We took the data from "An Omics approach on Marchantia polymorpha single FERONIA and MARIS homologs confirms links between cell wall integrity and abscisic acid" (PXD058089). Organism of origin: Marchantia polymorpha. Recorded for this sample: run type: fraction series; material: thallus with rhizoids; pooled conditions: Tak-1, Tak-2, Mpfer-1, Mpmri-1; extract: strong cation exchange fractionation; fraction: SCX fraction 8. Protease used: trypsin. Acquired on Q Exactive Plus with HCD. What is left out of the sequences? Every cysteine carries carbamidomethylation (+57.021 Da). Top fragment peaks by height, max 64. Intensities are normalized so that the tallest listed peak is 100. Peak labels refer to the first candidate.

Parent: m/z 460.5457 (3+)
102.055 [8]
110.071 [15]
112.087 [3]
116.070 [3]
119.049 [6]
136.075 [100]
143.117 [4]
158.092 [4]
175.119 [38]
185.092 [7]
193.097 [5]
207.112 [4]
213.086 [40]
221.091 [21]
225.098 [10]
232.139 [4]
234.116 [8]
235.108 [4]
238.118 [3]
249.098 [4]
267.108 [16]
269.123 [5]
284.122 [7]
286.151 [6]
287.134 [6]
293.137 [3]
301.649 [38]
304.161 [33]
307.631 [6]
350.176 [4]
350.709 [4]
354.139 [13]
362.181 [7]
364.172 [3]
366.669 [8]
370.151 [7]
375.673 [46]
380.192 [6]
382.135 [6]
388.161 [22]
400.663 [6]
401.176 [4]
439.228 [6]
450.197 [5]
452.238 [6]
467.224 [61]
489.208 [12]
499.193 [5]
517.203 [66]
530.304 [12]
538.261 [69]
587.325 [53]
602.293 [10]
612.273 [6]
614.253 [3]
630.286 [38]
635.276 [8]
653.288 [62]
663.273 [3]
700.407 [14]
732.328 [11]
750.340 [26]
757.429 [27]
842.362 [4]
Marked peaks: 175.119: y1 +R | 304.161: y2 +E | 467.224: y3 +Y | 234.116: y3^2+ | 538.261: y4 +A | 653.288: y5 +D | 750.340: y6 +P | 375.673: y6^2+ | 388.161: b3 +YSH | 517.203: b4 +E | 630.286: b5 +I | 364.172: b6^2+ +P | 842.362: b7 +D | 158.092: y1-NH3 | 286.151: y2-H2O | 287.134: y2-NH3 | 450.197: y3-NH3 | 635.276: y5-H2O | 732.328: y6-H2O | 366.669: y6-H2O^2+ | 370.151: b3-H2O | 499.193: b4-H2O | 612.273: b5-H2O | 489.208: a4 | 602.293: a5 | 185.092: int PD-CO | 207.112: int AY-CO | 213.086: int PD | 225.098: int SH | 235.108: int AY | 249.098: int HE-H2O | 267.108: int HE | 284.122: int PDA | 354.139: int SHE | 362.181: int HEI-H2O | 380.192: int HEI | 102.055: immonium E | 110.071: immonium H | 112.087: immonium R-NH3 | 136.075: immonium Y
Proposed peptide: YSHEIPDAYER
Confidence: 0.99
Theoretical neutral mass: 1378.6153 Da
Error: -0.1 ppm
Cleavages seen: 8 of 10
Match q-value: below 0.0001
Residues whose order the peaks leave open: Y1-H3
Apparently also in the isolation window: YGLGGGIQR (2+, m/z 460.75): 221.091: b2 | 530.304: y5 | 587.325: y6 | 700.407: y7 | 757.429: y8